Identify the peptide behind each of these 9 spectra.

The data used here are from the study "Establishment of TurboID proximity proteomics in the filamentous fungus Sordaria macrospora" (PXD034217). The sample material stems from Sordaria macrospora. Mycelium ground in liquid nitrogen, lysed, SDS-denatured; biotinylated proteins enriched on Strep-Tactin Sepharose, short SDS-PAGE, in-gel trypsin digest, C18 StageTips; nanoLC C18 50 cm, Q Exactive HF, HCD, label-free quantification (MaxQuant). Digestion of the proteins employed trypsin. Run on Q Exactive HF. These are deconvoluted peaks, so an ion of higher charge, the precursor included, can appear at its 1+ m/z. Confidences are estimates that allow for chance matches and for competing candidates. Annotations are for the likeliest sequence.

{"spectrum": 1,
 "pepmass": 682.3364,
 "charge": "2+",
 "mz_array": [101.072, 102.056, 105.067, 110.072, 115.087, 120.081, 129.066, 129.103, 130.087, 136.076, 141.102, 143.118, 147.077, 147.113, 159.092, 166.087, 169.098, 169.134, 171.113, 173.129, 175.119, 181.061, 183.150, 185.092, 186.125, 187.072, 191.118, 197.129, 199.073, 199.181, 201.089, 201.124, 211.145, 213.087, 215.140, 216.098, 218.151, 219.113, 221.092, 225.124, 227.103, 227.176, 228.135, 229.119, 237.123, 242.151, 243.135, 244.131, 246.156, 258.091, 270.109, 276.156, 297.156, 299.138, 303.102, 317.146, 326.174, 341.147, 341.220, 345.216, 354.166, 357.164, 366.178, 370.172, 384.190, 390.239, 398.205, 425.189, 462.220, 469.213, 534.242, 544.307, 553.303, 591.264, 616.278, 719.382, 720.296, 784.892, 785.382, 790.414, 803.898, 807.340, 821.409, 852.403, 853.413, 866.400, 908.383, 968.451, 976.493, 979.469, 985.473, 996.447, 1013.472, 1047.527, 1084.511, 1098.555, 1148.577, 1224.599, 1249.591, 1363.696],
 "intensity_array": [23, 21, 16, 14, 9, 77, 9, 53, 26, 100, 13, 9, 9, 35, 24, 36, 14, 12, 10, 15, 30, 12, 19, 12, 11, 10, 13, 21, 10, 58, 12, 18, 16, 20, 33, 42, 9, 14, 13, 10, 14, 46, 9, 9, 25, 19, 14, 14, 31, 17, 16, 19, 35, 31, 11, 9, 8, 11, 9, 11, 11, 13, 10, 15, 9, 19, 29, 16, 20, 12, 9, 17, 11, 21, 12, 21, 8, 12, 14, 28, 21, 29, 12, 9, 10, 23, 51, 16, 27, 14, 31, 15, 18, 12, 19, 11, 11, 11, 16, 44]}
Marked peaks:
147.11  y1
218.15  y2
719.38  y7
790.41  y8
976.49  y9
1047.53  y10
1148.58  y11
216.10  b2
317.15  b3
129.10  y1-H2O
130.09  y1-NH3
201.12  y2-NH3
199.07  b2-NH3
299.14  b3-H2O
370.17  b4-H2O
101.07  immonium Q
102.06  immonium E
159.09  immonium W
Peptide call: SQTAWAGMEAIAK
Match confidence: almost certain
PTMs: none
Error: -1.4 ppm
Matched intensity: 21%
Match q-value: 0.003
Measured neutral mass: 1362.658 Da

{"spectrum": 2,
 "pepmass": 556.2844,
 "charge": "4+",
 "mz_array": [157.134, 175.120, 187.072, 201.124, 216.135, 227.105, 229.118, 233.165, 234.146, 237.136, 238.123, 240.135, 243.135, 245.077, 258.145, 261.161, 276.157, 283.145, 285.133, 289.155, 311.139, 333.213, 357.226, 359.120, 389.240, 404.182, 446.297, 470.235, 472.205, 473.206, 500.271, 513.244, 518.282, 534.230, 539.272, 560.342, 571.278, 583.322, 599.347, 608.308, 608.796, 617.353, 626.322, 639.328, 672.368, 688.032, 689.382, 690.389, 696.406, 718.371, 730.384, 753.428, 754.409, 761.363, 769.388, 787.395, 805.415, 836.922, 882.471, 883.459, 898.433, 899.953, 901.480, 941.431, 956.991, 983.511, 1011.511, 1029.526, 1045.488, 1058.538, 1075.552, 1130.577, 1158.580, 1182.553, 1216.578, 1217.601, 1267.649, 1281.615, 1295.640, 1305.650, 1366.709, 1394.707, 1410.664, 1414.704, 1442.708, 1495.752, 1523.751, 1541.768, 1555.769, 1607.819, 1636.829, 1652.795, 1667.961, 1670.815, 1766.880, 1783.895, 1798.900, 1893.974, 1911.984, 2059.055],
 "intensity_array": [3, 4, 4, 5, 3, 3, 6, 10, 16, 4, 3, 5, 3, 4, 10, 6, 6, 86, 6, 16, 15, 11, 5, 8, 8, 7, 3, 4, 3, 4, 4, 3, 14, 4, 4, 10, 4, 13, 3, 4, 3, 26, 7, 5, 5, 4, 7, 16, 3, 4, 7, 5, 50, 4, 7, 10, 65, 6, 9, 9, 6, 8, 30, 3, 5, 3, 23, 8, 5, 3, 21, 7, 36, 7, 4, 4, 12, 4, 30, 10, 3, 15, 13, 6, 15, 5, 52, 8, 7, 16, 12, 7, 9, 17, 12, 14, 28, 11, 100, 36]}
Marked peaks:
276.16  y2
389.24  y3
518.28  y4
617.35  y5
754.41  y6
901.48  y7
1216.58  y10
608.80  y10(2+)
1555.77  y13
1798.90  y15
899.95  y15(2+)
1911.98  y16
2059.06  y17
311.14  b2
258.15  y2-H2O
500.27  y4-H2O
599.35  y5-H2O
571.28  y9-H2O(2+)
769.39  y13-H2O(2+)
1893.97  y16-H2O
283.15  a2
357.23  internal LSR
470.24  internal SRPE
513.24  internal EFHV
Peptide call: YFLSRPEIGEEFHVELEK
Match confidence: almost certain
PTMs: none
Error: +1.3 ppm
Matched intensity: 39%
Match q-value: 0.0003
Measured neutral mass: 2221.108 Da

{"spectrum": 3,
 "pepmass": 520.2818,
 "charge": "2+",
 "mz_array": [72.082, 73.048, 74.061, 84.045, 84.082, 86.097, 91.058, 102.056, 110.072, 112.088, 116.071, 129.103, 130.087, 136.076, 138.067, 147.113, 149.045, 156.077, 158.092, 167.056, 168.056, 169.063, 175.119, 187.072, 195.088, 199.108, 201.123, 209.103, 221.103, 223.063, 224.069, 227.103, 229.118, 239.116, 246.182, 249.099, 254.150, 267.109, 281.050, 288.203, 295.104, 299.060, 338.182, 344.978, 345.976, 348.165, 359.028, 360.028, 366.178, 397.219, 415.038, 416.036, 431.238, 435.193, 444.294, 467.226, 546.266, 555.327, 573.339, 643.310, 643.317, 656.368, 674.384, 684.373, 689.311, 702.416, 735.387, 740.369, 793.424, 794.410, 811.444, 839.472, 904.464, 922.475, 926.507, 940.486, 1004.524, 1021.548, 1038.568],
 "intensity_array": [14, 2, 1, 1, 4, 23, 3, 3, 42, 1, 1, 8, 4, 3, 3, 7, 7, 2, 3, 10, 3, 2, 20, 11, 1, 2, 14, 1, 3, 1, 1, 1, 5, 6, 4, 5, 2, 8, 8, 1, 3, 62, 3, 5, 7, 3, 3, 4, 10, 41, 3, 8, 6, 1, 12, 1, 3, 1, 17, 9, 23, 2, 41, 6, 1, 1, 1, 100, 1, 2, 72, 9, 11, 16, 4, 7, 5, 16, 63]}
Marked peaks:
175.12  y1
288.20  y2
444.29  y4
573.34  y5
674.38  y6
811.44  y7
940.49  y8
229.12  b2
366.18  b3
467.23  b4
158.09  y1-NH3
555.33  y5-H2O
656.37  y6-H2O
794.41  y7-NH3
397.22  y7-H2O(2+)
922.48  y8-H2O
348.17  b3-H2O
201.12  a2
338.18  a3
169.06  internal EG-H2O
187.07  internal EG
221.10  internal HT-H2O
239.12  internal HT
249.10  internal EH-H2O
267.11  internal EH
72.08  immonium V
74.06  immonium T
84.05  immonium E-H2O
86.10  immonium L/I
102.06  immonium E
110.07  immonium H
112.09  immonium R-NH3
Peptide call: VEHTEGVLR
Match confidence: almost certain
PTMs: none
Error: +3.1 ppm
Matched intensity: 47%
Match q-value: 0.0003
Measured neutral mass: 1038.549 Da

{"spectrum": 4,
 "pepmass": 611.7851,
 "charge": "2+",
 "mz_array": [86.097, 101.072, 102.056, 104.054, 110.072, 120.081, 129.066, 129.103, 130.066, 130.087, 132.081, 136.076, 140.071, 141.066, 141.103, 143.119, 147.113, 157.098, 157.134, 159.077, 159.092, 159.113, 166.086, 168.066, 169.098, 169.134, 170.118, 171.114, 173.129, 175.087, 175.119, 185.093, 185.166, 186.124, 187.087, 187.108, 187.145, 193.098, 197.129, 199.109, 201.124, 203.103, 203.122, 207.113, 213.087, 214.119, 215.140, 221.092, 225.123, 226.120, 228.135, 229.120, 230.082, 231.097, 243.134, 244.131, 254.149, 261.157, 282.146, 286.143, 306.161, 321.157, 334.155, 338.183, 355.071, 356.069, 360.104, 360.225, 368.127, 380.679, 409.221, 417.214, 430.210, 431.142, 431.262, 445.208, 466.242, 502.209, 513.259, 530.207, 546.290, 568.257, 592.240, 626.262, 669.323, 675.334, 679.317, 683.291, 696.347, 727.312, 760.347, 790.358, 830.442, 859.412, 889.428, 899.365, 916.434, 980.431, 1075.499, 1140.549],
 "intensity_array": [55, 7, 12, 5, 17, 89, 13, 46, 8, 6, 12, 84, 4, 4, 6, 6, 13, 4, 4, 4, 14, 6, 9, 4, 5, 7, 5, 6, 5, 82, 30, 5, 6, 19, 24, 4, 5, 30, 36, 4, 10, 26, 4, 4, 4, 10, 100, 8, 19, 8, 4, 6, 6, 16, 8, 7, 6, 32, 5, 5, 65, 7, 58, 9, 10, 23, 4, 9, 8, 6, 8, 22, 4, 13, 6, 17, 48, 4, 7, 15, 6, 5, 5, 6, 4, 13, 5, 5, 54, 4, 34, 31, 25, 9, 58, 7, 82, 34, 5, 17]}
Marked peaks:
147.11  y1
261.16  y2
360.23  y3
431.26  y4
546.29  y5
675.33  y6
790.36  y7
889.43  y8
1075.50  y9
334.16  b2
129.10  y1-H2O
130.09  y1-NH3
244.13  y2-NH3
306.16  a2
286.14  internal DAV
360.10  internal DED
431.14  internal DEDA
102.06  immonium E
120.08  immonium F
159.09  immonium W
Peptide call: FWVDEDAVNK
Match confidence: highly likely
PTMs: none
Error: -9.0 ppm
Matched intensity: 28%
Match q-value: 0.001
Measured neutral mass: 1221.556 Da

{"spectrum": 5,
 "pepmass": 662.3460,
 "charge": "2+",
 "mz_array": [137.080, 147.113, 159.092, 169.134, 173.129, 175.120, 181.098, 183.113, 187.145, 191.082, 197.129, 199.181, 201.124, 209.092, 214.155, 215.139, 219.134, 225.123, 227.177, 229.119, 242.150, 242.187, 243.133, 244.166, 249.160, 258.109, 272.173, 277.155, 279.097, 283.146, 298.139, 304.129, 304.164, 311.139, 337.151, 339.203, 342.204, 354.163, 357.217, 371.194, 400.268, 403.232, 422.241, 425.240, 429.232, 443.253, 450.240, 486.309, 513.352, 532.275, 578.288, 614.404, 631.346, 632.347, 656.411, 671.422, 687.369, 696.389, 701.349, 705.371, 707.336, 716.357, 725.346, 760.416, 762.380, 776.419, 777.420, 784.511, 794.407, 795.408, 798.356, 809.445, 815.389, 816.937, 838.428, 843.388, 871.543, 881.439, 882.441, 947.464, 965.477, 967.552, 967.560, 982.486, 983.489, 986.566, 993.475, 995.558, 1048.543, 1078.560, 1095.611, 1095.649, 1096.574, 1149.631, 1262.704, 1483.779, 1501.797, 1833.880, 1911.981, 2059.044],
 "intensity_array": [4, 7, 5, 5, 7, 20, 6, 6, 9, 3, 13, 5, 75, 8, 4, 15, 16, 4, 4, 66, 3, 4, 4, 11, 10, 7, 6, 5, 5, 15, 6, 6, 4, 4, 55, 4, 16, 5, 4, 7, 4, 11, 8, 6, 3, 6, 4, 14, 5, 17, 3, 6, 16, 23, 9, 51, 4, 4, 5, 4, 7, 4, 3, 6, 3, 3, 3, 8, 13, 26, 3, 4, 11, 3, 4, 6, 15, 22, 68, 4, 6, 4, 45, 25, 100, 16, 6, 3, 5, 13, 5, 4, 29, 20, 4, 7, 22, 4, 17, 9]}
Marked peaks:
175.12  y1
304.16  y2
403.23  y3
532.28  y4
631.35  y5
794.41  y6
881.44  y7
982.49  y8
229.12  b2
342.20  b3
443.25  b4
425.24  b4-H2O
201.12  a2
Peptide call: DLLTSYVEVER
Match confidence: almost certain
PTMs: none
Error: +4.3 ppm
Matched intensity: 24%
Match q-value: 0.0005
Measured neutral mass: 1322.677 Da

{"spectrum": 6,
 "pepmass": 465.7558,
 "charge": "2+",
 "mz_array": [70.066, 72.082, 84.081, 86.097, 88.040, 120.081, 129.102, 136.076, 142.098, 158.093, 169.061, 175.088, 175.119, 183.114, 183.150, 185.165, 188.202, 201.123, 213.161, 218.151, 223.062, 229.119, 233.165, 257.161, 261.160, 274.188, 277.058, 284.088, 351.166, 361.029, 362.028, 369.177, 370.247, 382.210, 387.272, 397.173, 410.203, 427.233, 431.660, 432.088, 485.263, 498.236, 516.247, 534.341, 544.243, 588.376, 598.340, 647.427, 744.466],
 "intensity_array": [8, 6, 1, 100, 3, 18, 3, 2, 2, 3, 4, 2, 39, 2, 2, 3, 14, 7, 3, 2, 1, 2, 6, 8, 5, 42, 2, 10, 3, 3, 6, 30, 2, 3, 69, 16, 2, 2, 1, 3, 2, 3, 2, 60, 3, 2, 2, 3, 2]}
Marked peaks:
175.12  y1
274.19  y2
387.27  y3
534.34  y4
647.43  y5
169.06  b2
284.09  b3
397.17  b4
544.24  b5
158.09  y1-NH3
257.16  y2-NH3
370.25  y3-NH3
369.18  a4
516.25  a5
185.17  internal IV-CO
201.12  internal DL-CO
213.16  internal IV
229.12  internal DL
233.17  internal LF-CO
261.16  internal LF
72.08  immonium V
86.10  immonium L/I
88.04  immonium D
120.08  immonium F
Peptide call: (-17.03)-QGDLFIVR
Match confidence: almost certain
PTMs: cyclisation to pyroglutamate on the N-terminus
Error: -0.0 ppm
Matched intensity: 86%
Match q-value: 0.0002
Measured neutral mass: 929.497 Da

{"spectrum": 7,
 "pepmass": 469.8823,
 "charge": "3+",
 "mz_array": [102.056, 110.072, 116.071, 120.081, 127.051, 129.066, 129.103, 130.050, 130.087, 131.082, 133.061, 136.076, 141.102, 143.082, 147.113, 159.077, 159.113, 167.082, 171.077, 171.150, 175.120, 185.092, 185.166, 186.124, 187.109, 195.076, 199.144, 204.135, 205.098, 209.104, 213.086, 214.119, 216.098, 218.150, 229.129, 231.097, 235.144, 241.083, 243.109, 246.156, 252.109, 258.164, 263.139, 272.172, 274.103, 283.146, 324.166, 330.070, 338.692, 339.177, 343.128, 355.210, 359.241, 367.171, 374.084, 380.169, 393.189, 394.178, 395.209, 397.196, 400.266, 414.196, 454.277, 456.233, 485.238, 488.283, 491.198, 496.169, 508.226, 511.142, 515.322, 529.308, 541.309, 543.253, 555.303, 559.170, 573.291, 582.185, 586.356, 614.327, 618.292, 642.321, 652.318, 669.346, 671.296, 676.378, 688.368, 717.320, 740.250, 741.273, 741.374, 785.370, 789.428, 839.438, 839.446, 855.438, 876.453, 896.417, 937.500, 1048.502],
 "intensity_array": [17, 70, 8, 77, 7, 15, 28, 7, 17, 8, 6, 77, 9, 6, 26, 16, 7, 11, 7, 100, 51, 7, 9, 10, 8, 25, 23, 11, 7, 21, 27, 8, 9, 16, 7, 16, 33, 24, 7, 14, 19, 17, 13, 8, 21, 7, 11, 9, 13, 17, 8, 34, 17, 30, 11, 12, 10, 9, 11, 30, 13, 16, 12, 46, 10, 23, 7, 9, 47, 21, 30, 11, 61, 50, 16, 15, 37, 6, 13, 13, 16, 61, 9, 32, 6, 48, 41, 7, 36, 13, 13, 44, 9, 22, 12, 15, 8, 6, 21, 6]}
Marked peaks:
147.11  y1
218.15  y2
355.21  y3
454.28  y4
541.31  y5
688.37  y6
789.43  y7
395.21  y7(2+)
876.45  y8
1048.50  y10
129.10  y1-H2O
130.09  y1-NH3
241.08  b2-H2O
102.06  a1
231.10  a2
274.10  internal TGD
324.17  internal SVH
110.07  immonium H
120.08  immonium F
Peptide call: EETGDSTFSVHAK
Match confidence: almost certain
PTMs: none
Error: -4.5 ppm
Matched intensity: 25%
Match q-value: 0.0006
Measured neutral mass: 1406.625 Da

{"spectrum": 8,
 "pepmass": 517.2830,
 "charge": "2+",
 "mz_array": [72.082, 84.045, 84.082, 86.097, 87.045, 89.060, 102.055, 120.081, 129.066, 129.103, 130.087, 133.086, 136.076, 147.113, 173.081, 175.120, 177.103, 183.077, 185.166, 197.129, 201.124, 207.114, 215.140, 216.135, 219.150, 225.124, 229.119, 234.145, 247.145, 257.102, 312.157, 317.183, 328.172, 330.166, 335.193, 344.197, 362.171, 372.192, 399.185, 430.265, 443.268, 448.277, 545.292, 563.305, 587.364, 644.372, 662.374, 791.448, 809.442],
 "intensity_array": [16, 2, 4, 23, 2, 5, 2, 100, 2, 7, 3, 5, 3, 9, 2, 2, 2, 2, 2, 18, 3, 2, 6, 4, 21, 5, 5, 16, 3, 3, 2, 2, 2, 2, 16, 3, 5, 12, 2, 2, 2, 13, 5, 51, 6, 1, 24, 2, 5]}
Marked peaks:
147.11  y1
234.15  y2
335.19  y3
448.28  y4
563.31  y5
662.37  y6
809.44  y7
225.12  b2
372.19  b3
129.10  y1-H2O
130.09  y1-NH3
216.14  y2-H2O
317.18  y3-H2O
430.27  y4-H2O
545.29  y5-H2O
207.11  b2-H2O
84.05  a1
197.13  a2
344.20  a3
201.12  internal DL-CO
215.14  internal LT
219.15  internal FV-CO
229.12  internal DL
247.15  internal FV
312.16  internal DLT-H2O
330.17  internal DLT
362.17  internal FVD
72.08  immonium V
84.08  immonium K-NH3
86.10  immonium L/I
120.08  immonium F
Peptide call: (-17.03)-QLFVDLTSK
Match confidence: almost certain
PTMs: cyclisation to pyroglutamate on the N-terminus
Error: +2.2 ppm
Matched intensity: 89%
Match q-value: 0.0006
Measured neutral mass: 1032.551 Da

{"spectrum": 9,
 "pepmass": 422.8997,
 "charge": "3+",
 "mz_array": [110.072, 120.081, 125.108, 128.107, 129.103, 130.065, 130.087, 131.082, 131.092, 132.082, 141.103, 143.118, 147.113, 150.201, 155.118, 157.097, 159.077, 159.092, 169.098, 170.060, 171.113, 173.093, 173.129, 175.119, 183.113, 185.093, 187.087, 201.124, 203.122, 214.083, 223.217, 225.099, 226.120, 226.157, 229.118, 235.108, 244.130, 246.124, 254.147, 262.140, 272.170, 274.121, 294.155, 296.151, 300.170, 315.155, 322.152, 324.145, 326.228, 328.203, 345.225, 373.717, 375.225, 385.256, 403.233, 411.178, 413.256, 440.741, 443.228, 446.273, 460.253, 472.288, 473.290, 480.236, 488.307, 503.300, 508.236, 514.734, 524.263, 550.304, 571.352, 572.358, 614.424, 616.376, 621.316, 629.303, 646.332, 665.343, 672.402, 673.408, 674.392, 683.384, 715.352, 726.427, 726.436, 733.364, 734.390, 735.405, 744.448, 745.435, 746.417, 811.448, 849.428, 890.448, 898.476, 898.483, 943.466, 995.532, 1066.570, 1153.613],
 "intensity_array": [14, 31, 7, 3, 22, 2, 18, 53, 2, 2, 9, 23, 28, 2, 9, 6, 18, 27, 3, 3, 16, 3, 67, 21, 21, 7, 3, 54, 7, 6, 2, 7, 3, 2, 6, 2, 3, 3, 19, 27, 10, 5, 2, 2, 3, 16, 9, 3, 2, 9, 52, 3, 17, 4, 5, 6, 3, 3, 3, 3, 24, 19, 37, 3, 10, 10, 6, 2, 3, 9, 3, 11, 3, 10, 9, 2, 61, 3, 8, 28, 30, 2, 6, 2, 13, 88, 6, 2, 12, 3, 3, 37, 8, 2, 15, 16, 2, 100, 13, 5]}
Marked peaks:
147.11  y1
262.14  y2
375.23  y3
488.31  y4
674.39  y5
811.45  y6
898.48  y7
995.53  y8
1066.57  y9
1153.61  y10
201.12  b2
129.10  y1-H2O
130.09  y1-NH3
244.13  y2-H2O
440.74  y7-H2O(2+)
183.11  b2-H2O
254.15  b3-H2O
173.13  a2
322.15  internal PSH
411.18  internal SHW
413.26  internal WLL
524.26  internal SHWL
621.32  internal PSHWL
110.07  immonium H
159.09  immonium W
131.09  y1-NH3+i
Peptide call: LSAPSHWLLDK
Match confidence: almost certain
PTMs: none
Error: +0.4 ppm
Matched intensity: 42%
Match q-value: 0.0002
Measured neutral mass: 1265.677 Da